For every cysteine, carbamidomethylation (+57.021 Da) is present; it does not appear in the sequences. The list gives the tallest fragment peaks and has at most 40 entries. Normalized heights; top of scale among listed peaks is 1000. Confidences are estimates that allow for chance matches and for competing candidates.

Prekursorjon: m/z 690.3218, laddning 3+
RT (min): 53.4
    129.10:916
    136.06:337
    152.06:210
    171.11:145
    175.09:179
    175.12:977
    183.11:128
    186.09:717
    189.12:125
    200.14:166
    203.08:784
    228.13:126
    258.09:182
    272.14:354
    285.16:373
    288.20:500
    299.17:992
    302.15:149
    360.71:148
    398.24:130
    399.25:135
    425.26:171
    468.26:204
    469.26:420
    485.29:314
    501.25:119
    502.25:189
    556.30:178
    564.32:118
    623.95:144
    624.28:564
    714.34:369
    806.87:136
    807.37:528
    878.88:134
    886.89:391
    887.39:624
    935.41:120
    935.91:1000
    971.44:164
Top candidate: KAPCGEGTNTW[Dioxidation]DRFELR (speculative)
Peaks accounted for: [(175.12, "y1"), (183.11, "b2-NH3"), (200.14, "b2"), (288.20, "y2"), (360.71, "y5²⁺"), (564.32, "y4"), (623.95, "y15³⁺"), (806.87, "y13²⁺"), (886.89, "y14²⁺"), (887.39, "y14²⁺ M+1"), (935.41, "y15²⁺")]

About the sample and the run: The sample originates from Arabidopsis thaliana. Recorded for this sample: material: seedlings; genotype: expressing LTi6b-GFP; treatment: control bait LTi6b-GFP; time: 10 days old; extract: GFP-Trap immunoprecipitation, on-bead trypsin digest. enzyme=trypsin. Instrument: Q Exactive (fragmentation by HCD).